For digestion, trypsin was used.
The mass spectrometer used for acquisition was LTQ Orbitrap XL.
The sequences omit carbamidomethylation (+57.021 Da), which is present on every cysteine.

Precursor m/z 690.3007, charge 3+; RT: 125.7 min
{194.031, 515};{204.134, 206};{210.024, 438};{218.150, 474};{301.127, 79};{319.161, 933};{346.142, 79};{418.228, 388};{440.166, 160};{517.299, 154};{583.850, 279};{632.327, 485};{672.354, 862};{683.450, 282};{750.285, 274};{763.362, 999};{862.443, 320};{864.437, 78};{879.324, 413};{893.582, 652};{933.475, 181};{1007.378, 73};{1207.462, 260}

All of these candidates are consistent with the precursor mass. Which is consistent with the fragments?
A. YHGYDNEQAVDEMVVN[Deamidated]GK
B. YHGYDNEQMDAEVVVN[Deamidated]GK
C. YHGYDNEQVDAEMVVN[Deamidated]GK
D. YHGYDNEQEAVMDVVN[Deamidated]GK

Answer D: YHGYDNEQEAVMDVVN[Deamidated]GK.

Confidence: 98%
Assigned peaks:
ion	m/z
y7	763.362
y3	319.161
y6	632.327
b7	879.324
y4	418.228
y8	862.443
b6	750.285
b10	1207.462
y2	204.134
y9	933.475
b7^2	440.166
y5	517.299
internal VMD	346.142
b2	301.127
b8	1007.378